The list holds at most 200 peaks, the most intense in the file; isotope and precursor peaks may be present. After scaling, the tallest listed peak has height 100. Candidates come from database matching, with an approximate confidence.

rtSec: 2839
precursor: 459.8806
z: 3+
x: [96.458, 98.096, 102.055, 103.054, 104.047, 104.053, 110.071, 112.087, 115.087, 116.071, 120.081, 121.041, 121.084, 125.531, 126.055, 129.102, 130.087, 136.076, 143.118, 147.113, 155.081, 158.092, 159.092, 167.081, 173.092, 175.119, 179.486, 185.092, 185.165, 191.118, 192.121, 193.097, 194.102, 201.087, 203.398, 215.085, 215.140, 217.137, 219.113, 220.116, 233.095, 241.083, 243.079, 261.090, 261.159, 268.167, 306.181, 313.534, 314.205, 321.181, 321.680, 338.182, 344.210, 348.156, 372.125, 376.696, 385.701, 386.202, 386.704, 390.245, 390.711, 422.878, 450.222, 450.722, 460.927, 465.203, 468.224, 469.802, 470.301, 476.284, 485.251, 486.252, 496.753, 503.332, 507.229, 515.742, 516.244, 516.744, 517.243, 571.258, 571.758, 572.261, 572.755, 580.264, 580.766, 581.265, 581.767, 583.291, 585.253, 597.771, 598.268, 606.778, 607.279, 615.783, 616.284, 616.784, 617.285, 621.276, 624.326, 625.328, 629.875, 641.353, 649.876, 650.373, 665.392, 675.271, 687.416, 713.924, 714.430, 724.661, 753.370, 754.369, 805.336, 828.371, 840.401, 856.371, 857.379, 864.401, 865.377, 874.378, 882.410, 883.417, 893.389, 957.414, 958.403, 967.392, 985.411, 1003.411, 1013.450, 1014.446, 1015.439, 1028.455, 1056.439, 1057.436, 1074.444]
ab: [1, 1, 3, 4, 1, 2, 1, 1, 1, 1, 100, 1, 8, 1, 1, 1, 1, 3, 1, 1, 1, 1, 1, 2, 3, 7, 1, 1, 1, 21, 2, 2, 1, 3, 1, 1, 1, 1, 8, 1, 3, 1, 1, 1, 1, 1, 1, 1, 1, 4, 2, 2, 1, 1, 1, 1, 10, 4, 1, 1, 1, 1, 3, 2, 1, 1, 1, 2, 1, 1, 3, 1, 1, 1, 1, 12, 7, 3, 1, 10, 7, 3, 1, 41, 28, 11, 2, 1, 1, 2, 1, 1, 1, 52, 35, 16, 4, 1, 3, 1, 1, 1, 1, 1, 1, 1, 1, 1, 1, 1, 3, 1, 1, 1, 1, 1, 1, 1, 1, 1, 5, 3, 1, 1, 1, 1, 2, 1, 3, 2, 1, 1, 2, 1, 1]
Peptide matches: {"FAEMEERFYR": "firm"}
PTMs: none
Calculated mass: 1376.6183 Da
Share of listed intensity explained: 89%
Backbone bonds with an ion: 9 of 9
Observed mass: 1376.620 Da
Ion assignments: 102.06 E immonium | 104.05 M immonium | 112.09 R-17 immonium | 120.08 F immonium | 121.08 F immonium 13C | 136.08 Y immonium | 158.09 y1-17 | 173.09 internal AE-28 | 175.12 y1 | 191.12 a2 | 192.12 a2 13C | 201.09 internal AE | 219.11 b2 | 220.12 b2 13C | 233.10 internal EM-28 | 243.08 internal EM-18 | 261.09 internal EM | 321.18 y4^2+ | 321.68 y4^2+ 13C | 338.18 y2 | 348.16 b3 | 376.70 y5-18^2+ | 385.70 y5^2+ | 386.20 y5^2+ 13C | 386.70 y5^2+ 13C2 | 450.22 y6^2+ | 450.72 y6^2+ 13C | 468.22 y3-17 | 485.25 y3 | 486.25 y3 13C | 507.23 y7-17^2+ | 515.74 y7^2+ | 516.24 y7^2+ 13C | 516.74 y7^2+ 13C2 | 517.24 y7^2+ 13C3 | 571.26 y8-18^2+ | 571.76 y8-18^2+ 13C | 572.26 y8-18^2+ 13C2 | 580.26 y8^2+ | 580.77 y8^2+ 13C | 581.27 y8^2+ 13C2 | 581.77 y8^2+ 13C3 | 606.78 y9-18^2+ | 607.28 y9-18^2+ 13C | 615.78 y9^2+ | 616.28 y9^2+ 13C | 616.78 y9^2+ 13C2 | 617.29 y9^2+ 13C3 | 624.33 y4-17 | 625.33 y4-17 13C | 641.35 y4 | 753.37 y5-17 | 754.37 y5-17 13C | 882.41 y6-17 | 883.42 y6-17 13C | 893.39 b7 | 1013.45 y7-17 | 1014.45 y7-17 13C

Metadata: Species: Homo sapiens. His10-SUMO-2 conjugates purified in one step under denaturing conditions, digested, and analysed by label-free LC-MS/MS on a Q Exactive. Conditions of this sample: strain: U2OS; treatment: untreated; time: 0 h; extract: His10-SUMO-2 conjugate purification (denaturing). Enzyme used for proteolysis: trypsin. Ion dissociation was performed by HCD.